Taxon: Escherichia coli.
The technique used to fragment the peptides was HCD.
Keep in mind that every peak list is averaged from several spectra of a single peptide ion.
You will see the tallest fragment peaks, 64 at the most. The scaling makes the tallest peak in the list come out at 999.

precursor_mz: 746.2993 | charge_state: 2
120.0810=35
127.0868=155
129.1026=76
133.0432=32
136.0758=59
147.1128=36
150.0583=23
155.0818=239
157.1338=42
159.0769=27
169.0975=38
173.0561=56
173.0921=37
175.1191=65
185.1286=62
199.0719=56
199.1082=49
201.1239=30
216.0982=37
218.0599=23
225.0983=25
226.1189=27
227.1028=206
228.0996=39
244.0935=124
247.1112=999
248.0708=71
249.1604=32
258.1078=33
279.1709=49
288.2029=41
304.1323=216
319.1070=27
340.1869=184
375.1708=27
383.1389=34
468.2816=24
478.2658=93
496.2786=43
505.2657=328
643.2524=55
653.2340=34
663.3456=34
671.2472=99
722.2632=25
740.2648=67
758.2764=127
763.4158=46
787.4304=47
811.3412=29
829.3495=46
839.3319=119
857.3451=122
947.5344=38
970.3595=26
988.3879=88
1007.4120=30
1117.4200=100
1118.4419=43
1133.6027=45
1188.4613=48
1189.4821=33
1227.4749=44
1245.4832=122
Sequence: TGDEMHSVMEAGPM
Confidence: very strong
Mods: none
Chemical formula: C59H94N16O23S3
Calculated monoisotopic mass: 1490.5840 Da
Intensity explained: 57%
Protein: Malate synthase G (glcB, P37330)
Protein positions: 457-470
Order not shown by the fragments: T1-G2, D3-H6
Fragment ions:
- 127.0868: int GP-CO
- 150.0583: y1
- 155.0818: int GP
- 159.0769: b2
- 173.0561: int GD
- 225.0983: int HS
- 226.1189: int AGP
- 247.1112: y2
- 258.1078: int EAG
- 304.1323: y3
- 375.1708: y4
- 643.2524: a6
- 653.2340: b6-H2O
- 671.2472: b6
- 740.2648: b7-H2O
- 758.2764: b7
- 829.3495: a8
- 839.3319: b8-H2O
- 857.3451: b8
- 970.3595: b9-H2O
- 988.3879: b9
- 1117.4200: b10
- 1118.4419: b10 13C
- 1188.4613: b11
- 1189.4821: b11 13C
- 1227.4749: b12-H2O
- 1245.4832: b12